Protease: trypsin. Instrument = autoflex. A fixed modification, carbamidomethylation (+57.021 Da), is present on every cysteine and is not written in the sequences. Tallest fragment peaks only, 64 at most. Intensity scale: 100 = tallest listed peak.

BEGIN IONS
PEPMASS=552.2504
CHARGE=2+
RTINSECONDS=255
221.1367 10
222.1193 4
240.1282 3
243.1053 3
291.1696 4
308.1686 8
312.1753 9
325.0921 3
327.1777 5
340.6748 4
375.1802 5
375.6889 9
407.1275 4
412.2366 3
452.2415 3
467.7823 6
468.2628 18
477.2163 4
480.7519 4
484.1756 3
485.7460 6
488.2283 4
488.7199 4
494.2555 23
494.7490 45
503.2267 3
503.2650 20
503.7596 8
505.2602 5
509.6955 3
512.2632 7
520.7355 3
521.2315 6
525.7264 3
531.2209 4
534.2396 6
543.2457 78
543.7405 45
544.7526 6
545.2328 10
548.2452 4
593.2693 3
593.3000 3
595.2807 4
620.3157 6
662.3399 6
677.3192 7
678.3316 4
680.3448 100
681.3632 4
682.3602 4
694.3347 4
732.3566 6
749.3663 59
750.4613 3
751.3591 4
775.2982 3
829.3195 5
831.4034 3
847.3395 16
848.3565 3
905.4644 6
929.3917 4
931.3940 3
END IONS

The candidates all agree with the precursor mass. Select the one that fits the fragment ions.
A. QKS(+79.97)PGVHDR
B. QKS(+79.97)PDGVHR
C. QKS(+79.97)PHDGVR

B, i.e. QKS(+79.97)PDGVHR.

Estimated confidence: 99%
Labelled peaks: b_2-NH3 at 240.1282; y_2 at 312.1753; y_6(2+) at 340.6748; y_7-H3PO4(2+) at 375.1802; b_3-NH3 at 407.1275; y_4 at 468.2628; y_8(2+) at 488.2283; precursor-H3PO4(2+) at 503.2650; precursor-H2O(2+) at 543.2457; precursor-NH3(2+) at 543.7405; b_6-H3PO4 at 595.2807; y_6-H2O at 662.3399; y_6 at 680.3448; b_7-H3PO4 at 694.3347; y_7-H3PO4 at 749.3663; b_7-NH3 at 775.2982; y_7-H2O at 829.3195; b_8-H3PO4 at 831.4034; y_7 at 847.3395; b_8 at 929.3917